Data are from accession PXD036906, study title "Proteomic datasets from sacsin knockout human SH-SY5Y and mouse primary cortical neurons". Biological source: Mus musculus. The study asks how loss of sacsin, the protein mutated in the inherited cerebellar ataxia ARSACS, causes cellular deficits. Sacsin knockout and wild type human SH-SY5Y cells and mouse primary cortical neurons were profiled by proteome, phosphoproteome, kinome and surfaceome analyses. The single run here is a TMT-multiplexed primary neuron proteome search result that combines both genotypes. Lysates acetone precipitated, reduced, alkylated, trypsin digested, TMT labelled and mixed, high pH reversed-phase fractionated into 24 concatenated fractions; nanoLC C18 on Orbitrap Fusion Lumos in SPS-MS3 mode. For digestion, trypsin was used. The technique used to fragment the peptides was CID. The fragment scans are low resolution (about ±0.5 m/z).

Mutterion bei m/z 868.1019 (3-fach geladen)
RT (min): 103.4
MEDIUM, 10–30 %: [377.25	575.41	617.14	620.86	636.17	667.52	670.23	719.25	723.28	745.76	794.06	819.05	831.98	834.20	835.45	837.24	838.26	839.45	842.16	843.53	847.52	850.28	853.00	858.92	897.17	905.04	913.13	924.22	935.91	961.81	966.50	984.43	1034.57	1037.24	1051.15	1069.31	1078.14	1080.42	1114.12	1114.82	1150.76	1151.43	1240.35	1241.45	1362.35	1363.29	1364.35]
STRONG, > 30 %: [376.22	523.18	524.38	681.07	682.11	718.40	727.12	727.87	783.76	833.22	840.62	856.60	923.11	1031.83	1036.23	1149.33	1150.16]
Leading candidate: (tmt)-GQC(triox)DLELINVC(cam)NENSLFK(tmt)
Posterior probability: 85%
Elemental formula: C104[13C]8H182N26[15N]2O38S2
Explained intensity: 52%
Bonds covered: 13 of 17
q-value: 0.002
Precursor neutral mass: 2601.284 Da
Stretches of unproven order: G1-D4, N12-E13
Identified fragments:
m/z 376.22: y1
m/z 377.25: y1 13C
m/z 523.18: y2
m/z 636.17: y3
m/z 670.23: y9(2+)
m/z 681.07: b4
m/z 682.11: b10(2+)
m/z 723.28: y4
m/z 727.12: y10(2+)
m/z 783.76: y11(2+)
m/z 794.06: b5
m/z 837.24: y5
m/z 838.26: y5 13C
m/z 840.62: y12(2+)
m/z 905.04: y13(2+)
m/z 923.11: b6
m/z 924.22: b6 13C
m/z 961.81: y14(2+)
m/z 1036.23: b7
m/z 1037.24: b7 13C
m/z 1080.42: y7
m/z 1114.12: b17(2+)
m/z 1149.33: b8
m/z 1240.35: y8
m/z 1241.45: y8 13C
m/z 1362.35: b10
m/z 1363.29: b10 13C